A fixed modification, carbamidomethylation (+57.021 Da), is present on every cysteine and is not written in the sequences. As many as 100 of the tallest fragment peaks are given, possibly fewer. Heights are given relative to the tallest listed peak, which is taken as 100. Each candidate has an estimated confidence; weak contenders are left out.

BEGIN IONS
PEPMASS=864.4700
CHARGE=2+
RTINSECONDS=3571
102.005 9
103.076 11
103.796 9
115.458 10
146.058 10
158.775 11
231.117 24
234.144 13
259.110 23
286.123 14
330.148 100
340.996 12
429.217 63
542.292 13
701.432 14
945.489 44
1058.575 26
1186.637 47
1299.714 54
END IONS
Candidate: [Delta:H(2)C(2)]-TMAVLQIEAEKAELR
Match confidence: low, 40%
Peak labels:
b(3)	330.15
b(4)	429.22
y(11)	1299.71
y(10)	1186.64
y(8)	945.49
y(9)	1058.58
a(2)	231.12
b(2)	259.11
b(5)	542.29

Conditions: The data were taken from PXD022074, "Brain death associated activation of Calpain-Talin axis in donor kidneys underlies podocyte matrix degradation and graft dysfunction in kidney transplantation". Origin (species): Homo sapiens. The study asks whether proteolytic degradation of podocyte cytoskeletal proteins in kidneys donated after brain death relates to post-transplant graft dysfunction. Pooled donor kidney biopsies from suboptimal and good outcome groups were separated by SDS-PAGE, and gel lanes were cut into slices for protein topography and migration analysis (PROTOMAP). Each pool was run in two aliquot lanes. Sample details: run type: fraction series; material: kidney cortex biopsy, pooled; fraction: gel slice 22. Enzyme: trypsin. MS used: Q Exactive HF.